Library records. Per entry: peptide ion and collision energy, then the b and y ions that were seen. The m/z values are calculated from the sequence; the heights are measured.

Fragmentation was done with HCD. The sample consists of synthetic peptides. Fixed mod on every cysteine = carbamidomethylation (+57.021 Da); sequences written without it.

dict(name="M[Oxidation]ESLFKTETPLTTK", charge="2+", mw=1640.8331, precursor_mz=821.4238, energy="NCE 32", productMz=[147.113, 248.160, 277.085, 349.208, 364.117, 462.292, 477.201, 509.793, 559.345, 583.327, 590.781, 624.270, 639.869, 647.323, 660.393, 683.385, 747.906, 752.365, 789.435, 853.412, 890.483, 982.455, 1018.578, 1083.503, 1165.646, 1278.730, 1293.640, 1365.762, 1394.687], I=[23, 41, 44, 37, 31, 4, 10, 5, 59, 6, 4, 7, 4, 3, 21, 20, 3, 3, 100, 5, 55, 6, 44, 13, 36, 9, 5, 15, 2], ann=["y_1", "y_2", "b_2", "y_3", "b_3", "y_4", "b_4", "y_9++", "y_5", "y_10++", "b_10++", "b_5", "y_11++", "b_11++", "y_6", "y_12++", "y_13++", "b_6", "y_7", "b_7", "y_8", "b_8", "y_9", "b_9", "y_10", "y_11", "b_11", "y_12", "b_12"])

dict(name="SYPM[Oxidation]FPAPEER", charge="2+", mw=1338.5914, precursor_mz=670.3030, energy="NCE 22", productMz=[251.103, 545.255, 642.259, 698.347, 845.415, 1089.503], I=[1, 100, 2, 7, 3, 4], ann=["b_2", "y_9++", "b_5", "y_6", "y_7", "y_9"])

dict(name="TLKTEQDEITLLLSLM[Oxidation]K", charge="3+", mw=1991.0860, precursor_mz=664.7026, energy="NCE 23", productMz=[147.113, 215.139, 294.148, 343.234, 360.720, 407.232, 408.709, 417.262, 444.282, 467.786, 473.230, 494.264, 524.328, 529.772, 573.324, 580.296, 607.348, 636.838, 693.380, 701.383, 720.432, 749.922, 793.438, 816.410, 833.516, 889.484, 923.498, 934.564, 945.452, 1047.648, 1058.536, 1159.584, 1272.668, 1385.752], I=[10, 21, 11, 6, 5, 17, 4, 7, 1, 12, 26, 86, 6, 16, 3, 46, 100, 32, 31, 6, 88, 7, 3, 8, 36, 6, 2, 54, 45, 7, 21, 14, 12, 4], ann=["y_1", "b_2", "y_2", "b_3", "y_6++", "y_3", "b_7++", "y_7++", "b_4", "y_8++", "b_8++", "y_4", "y_9++", "b_9++", "b_5", "b_10++", "y_5", "b_11++", "b_12++", "b_6", "y_6", "b_13++", "b_14++", "b_7", "y_7", "y_15++", "b_16++", "y_8", "b_8", "y_9", "b_9", "b_10", "b_11", "b_12"])

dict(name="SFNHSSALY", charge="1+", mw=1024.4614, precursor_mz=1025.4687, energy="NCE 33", productMz=[235.108, 295.165, 349.151, 486.210, 573.242, 660.274, 677.325, 731.311, 791.368, 844.395], I=[10, 3, 7, 99, 100, 56, 40, 98, 10, 51], ann=["b_2", "y_2", "b_3", "b_4", "b_5", "b_6", "y_6", "b_7", "y_7", "b_8"])

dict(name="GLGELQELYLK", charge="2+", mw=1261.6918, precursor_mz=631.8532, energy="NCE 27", productMz=[147.113, 171.113, 228.134, 260.197, 357.177, 397.226, 423.260, 453.768, 470.261, 536.344, 546.800, 598.320, 603.342, 665.387, 727.362, 793.445, 840.446, 906.529, 1003.509, 1035.572, 1092.594, 1116.594], I=[17, 40, 19, 19, 19, 1, 26, 12, 9, 14, 7, 3, 5, 31, 3, 57, 4, 67, 4, 12, 100, 3], ann=["y_1", "b_2", "b_3", "y_2", "b_4", "y_6++", "y_3", "y_7++", "b_5", "y_4", "y_9++", "b_6", "y_10++", "y_5", "b_7", "y_6", "b_8", "y_7", "b_9", "y_8", "y_9", "b_10"])

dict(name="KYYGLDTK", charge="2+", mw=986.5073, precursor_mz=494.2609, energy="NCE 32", productMz=[147.113, 248.160, 292.166, 363.187, 455.229, 476.271, 512.250, 533.293, 625.334, 696.356, 740.361, 841.409, 859.420], I=[21, 100, 10, 14, 6, 5, 2, 31, 5, 74, 33, 9, 70], ann=["y_1", "y_2", "b_2", "y_3", "b_3", "y_4", "b_4", "y_5", "b_5", "y_6", "b_6", "b_7", "y_7"])

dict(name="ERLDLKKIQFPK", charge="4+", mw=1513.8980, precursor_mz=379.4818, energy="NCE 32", productMz=[147.113, 244.166, 286.151, 334.555, 380.739, 391.234, 399.235, 442.272, 444.787, 498.814, 514.262, 519.293, 558.842, 562.843, 627.346, 632.377, 636.377, 755.441, 760.472, 883.536], I=[13, 40, 15, 15, 6, 14, 4, 20, 22, 3, 100, 5, 1, 2, 5, 14, 2, 8, 14, 1], ann=["y_1", "y_2", "b_2", "y_8+++", "y_6++", "y_3", "b_3", "b_7++", "y_7++", "b_8++", "b_4", "y_4", "y_9++", "b_9++", "b_5", "y_5", "b_10++", "b_6", "y_6", "b_7"])

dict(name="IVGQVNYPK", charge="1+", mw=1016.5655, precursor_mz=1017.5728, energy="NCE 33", productMz=[147.113, 213.160, 244.166, 270.181, 398.240, 407.229, 497.308, 521.272, 611.351, 620.340, 748.399, 774.414, 805.420, 904.489], I=[11, 45, 100, 8, 55, 49, 22, 76, 33, 37, 6, 46, 34, 10], ann=["y_1", "b_2", "y_2", "b_3", "b_4", "y_3", "b_5", "y_4", "b_6", "y_5", "y_6", "b_7", "y_7", "y_8"])

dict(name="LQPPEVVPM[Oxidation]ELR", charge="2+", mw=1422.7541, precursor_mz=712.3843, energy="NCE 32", productMz=[175.119, 242.150, 288.203, 543.287, 591.813, 661.334, 760.402, 859.471, 860.488, 988.513, 1085.566, 1182.619], I=[2, 10, 5, 17, 100, 13, 4, 4, 1, 3, 7, 9], ann=["y_1", "b_2", "y_2", "y_9++", "y_10++", "y_5", "y_6", "y_7", "b_8", "y_8", "y_9", "y_10"])

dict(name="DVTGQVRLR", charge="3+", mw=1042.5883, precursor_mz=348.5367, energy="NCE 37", productMz=[175.119, 215.103, 222.656, 272.190, 288.203, 336.219, 364.730, 415.254, 444.304, 464.788, 543.373, 671.431, 728.453], I=[69, 9, 2, 7, 28, 7, 48, 100, 3, 1, 4, 3, 5], ann=["y_1", "b_2", "y_3++", "y_4++", "y_2", "y_5++", "y_6++", "y_7++", "y_3", "y_8++", "y_4", "y_5", "y_6"])

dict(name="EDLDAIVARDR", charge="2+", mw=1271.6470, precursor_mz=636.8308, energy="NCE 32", productMz=[175.119, 245.077, 290.146, 308.680, 358.161, 365.222, 400.741, 458.254, 473.188, 514.796, 517.284, 544.225, 572.309, 616.353, 657.309, 729.437, 800.474, 915.501, 983.516, 1098.543], I=[39, 14, 3, 3, 2, 4, 100, 7, 4, 86, 4, 7, 18, 6, 2, 3, 3, 3, 2, 15], ann=["y_1", "b_2", "y_2", "y_5++", "b_3", "y_6++", "y_7++", "y_8++", "b_4", "y_9++", "y_4", "b_5", "y_10++", "y_5", "b_6", "y_6", "y_7", "y_8", "b_9", "b_10"])

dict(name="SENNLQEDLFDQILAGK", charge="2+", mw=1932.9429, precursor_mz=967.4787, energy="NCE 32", productMz=[147.113, 204.134, 217.082, 275.171, 331.125, 388.255, 445.168, 501.340, 558.252, 629.398, 686.310, 744.425, 815.353, 891.493, 930.380, 1004.578, 1043.464, 1119.604, 1190.532, 1248.647, 1305.559, 1376.706, 1489.790, 1546.702, 1603.833], I=[18, 73, 40, 97, 21, 100, 55, 33, 64, 32, 5, 37, 5, 50, 5, 31, 3, 50, 2, 66, 2, 50, 17, 2, 5], ann=["y_1", "y_2", "b_2", "y_3", "b_3", "y_4", "b_4", "y_5", "b_5", "y_6", "b_6", "y_7", "b_7", "y_8", "b_8", "y_9", "b_9", "y_10", "b_10", "y_11", "b_11", "y_12", "y_13", "b_13", "y_14"])

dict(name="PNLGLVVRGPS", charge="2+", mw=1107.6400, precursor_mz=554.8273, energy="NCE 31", productMz=[106.050, 203.103, 212.103, 260.124, 325.187, 382.208, 416.225, 425.269, 495.293, 515.294, 594.361, 614.362, 727.446, 784.468, 849.531, 897.552, 906.552, 1011.595], I=[2, 8, 100, 3, 28, 11, 12, 3, 9, 30, 5, 54, 25, 91, 2, 53, 2, 28], ann=["y_1", "y_2", "b_2", "y_3", "b_3", "b_4", "y_4", "b_8++", "b_5", "y_5", "b_6", "y_6", "y_7", "y_8", "b_8", "y_9", "b_9", "y_10"])